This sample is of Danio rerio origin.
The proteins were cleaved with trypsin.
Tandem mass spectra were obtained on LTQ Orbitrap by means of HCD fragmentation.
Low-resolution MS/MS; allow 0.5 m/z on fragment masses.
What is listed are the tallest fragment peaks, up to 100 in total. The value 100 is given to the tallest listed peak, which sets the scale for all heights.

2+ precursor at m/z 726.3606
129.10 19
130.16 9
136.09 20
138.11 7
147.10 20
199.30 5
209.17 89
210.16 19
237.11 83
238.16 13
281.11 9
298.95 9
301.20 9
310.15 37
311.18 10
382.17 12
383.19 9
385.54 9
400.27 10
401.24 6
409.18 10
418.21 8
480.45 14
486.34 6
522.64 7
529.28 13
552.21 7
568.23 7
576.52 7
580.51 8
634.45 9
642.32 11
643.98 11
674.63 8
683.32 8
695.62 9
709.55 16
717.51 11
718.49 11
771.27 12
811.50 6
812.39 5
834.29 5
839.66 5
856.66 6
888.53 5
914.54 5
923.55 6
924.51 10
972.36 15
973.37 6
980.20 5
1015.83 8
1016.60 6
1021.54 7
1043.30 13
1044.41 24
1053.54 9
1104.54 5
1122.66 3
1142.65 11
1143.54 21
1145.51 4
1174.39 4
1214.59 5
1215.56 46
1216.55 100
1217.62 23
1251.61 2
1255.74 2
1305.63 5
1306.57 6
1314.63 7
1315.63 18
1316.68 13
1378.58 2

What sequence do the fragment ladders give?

Converting the precursor at m/z 726.3606 (2+) to neutral mass gives 1450.707 Da.

y ions, from the C-terminus, starting at water plus a proton (19.018):
y1 147.10: +128.08 = K/Q
y2 310.15: +163.05 = Y
y3 409.18: +99.03 = V
y4 480.45: +71.27 = A
y? 923.55: +443.10 = a gap, not read here
y? 1215.56: +292.01 = possibly E + Y
y? 1314.63: +99.07 = V
The gap from the last y ion to the whole peptide (MH+) is 137.08, which corresponds to H

Beginning at a proton (1.007), read the b ions from the N-terminus:
b2 237.11: +236.10 = possibly H + V
b3 400.27: +163.16 = Y
b4 529.28: +129.01 = E
b5 642.32: +113.04 = L/I
b? 972.36: +330.04 = a gap, not read here
b? 1142.65: +170.29 = possibly A + V, or G + L/I
b? 1305.63: +162.98 = Y
From: last b ion; to: whole peptide (MH+ - H2O); difference: 128.07 = K/Q

These steps get as far as HVYEL{330.04}AVY(K/Q), leaving the gaps open. L stands for leucine or isoleucine, which have the same mass.

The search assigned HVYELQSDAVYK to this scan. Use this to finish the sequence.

The gap of 330.04 is QSD, calculated 330.118.
Total: 1450.709 Da calculated, 1450.707 Da from the precursor.

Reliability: 99%
Ions assigned:
129.10 → y1-H2O
136.09 → imm(Y)
147.10 → y1
209.17 → a2
237.11 → b2
310.15 → y2
382.17 → b3-H2O
400.27 → b3
409.18 → y3
480.45 → y4
529.28 → b4
642.32 → b5
717.51 → prec-H2O 2+
923.55 → y8
972.36 → b8
973.37 → b8 iso1
1142.65 → b10
1215.56 → y10
1305.63 → b11
1314.63 → y11